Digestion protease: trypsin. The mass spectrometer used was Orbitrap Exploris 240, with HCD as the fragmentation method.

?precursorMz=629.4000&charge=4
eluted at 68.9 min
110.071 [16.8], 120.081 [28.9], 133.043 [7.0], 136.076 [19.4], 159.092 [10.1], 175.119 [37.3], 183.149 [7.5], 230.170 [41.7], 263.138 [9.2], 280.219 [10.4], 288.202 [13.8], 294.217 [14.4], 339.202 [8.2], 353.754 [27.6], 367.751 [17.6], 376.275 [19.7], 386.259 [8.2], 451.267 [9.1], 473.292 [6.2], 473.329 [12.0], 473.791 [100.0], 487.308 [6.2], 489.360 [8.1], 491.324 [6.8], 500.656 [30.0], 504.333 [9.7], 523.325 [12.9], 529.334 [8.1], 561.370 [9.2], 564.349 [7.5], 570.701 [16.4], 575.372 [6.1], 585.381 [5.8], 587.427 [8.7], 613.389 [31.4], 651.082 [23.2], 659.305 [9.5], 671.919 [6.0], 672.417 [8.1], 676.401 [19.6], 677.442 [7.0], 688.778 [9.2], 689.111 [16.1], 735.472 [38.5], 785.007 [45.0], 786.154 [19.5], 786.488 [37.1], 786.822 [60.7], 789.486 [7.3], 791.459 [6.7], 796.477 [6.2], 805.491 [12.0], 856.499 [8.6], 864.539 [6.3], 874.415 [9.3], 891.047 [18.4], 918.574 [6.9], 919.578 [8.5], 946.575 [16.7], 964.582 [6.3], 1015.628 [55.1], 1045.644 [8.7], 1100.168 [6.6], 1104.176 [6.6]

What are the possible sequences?
1. (+229.16)-K(+229.16)FPDVPK(+229.16)PLQILYIR	near certain, 99%

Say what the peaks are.
175.12 y(1) +R, 288.20 y(2) +I, 451.27 y(3) +Y, 564.35 y(4) +L, 805.49 y(6) +QI, 918.57 y(7) +L, 1015.63 y(8) +P, 735.47 y(10)^2+ +PK(+229.16), 785.01 y(11)^2+ +V, 891.05 y(13)^2+ +PD, 964.58 y(14)^2+ +F, 587.43 b(1) +(+229.16)-K(+229.16), 294.22 b(1)^2+, 367.75 b(2)^2+ +F, 946.58 b(4) +PD, 473.79 b(4)^2+, 1045.64 b(5) +V, 523.33 b(5)^2+, 500.66 b(7)^3+ +PK(+229.16), 570.70 b(9)^3+ +PL, 919.58 b(10)^2+ +Q, 613.39 b(10)^3+, 651.08 b(11)^3+ +I, 688.78 b(12)^3+ +L, 339.20 internal PLQ, 120.08 imm(F), 136.08 imm(Y), 230.17 tag ion, 689.11 b(12)^3+ M+1

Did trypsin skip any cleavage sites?
After K1; 1 in total.

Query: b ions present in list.
b1, b2, b4, b5, b7, b9, b10, b11 and b12.

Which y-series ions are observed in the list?
y1, y2, y3, y4, y6, y7, y8, y10, y11, y13 and y14.

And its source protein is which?
FAD synthase (Flad1, Q8R123), residues 328 to 342.